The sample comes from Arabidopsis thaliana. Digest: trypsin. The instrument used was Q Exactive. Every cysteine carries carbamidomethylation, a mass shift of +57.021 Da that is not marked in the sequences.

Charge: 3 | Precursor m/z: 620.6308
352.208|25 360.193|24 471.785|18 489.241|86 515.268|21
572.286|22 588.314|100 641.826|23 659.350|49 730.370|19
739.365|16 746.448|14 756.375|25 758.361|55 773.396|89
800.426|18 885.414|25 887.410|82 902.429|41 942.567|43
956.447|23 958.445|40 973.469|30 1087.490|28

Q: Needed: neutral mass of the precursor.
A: The value is 1858.871 Da, the product of (m/z − 1.00728) and 3.

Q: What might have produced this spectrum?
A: THLYGWEAENAVENAR
Est. probability: 98%

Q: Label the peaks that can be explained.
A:
m/z 588.314: y5
m/z 773.396: y7
m/z 489.241: y4
m/z 887.410: b7
m/z 758.361: b6
m/z 659.350: y6
m/z 902.429: y8
m/z 958.445: b8
m/z 973.469: y9
m/z 1087.490: b9
m/z 885.414: y8-NH3
m/z 756.375: y7-NH3
m/z 360.193: y3
m/z 956.447: y9-NH3
m/z 572.286: b5
m/z 515.268: b4
m/z 730.370: a6

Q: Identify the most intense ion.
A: At m/z 588.314: y5, corresponding to the last 5 residues (VENAR), charge 1+.

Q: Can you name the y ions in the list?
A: y3, y4, y5, y6, y7, y8 and y9.